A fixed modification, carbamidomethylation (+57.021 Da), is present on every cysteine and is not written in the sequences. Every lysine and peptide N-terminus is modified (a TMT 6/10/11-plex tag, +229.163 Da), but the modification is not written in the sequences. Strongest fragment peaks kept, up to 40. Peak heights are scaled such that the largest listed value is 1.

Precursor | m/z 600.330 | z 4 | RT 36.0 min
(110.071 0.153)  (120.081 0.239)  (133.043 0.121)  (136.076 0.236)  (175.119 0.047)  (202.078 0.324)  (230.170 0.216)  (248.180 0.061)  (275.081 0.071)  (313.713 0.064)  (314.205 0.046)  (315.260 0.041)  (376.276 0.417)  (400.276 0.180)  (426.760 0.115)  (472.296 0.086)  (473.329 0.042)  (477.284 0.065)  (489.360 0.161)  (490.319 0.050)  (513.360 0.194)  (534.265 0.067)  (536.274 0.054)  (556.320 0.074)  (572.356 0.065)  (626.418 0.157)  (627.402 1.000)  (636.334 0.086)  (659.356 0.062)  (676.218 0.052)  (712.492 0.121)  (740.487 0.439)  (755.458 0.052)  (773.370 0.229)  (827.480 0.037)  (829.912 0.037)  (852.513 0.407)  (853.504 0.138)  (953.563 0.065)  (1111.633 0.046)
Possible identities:
* GLINIIGGCCGTTPEHIK | 0.99
Mods: only the fixed ones; Bond coverage: 13 of 17; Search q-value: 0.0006; Measured neutral mass: 2397.291 Da
Identified fragments:
110.07	immonium H
133.04	immonium C(cam)
230.17	intact tag
275.08	internal GGC
313.71	y(3)^2
376.28	y(1)
400.28	b(2)
426.76	y(5)^2
477.28	y(6)^2
489.36	y(2)
513.36	b(3)
556.32	y(8)^2
626.42	y(3)
627.40	b(4)
636.33	y(9)^2
712.49	a(5)
740.49	b(5)
755.46	y(4)
773.37	y(12)^2
829.91	y(13)^2
852.51	y(5)
953.56	y(6)
1111.63	y(8)

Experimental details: The sample is from Chryseobacterium sp. P567. Sample details: strain: WX1; material: cells; time: 24 h; medium: doxycycline degradation medium. The peptides result from digestion with trypsin. Measured on Orbitrap Exploris 480 (HCD).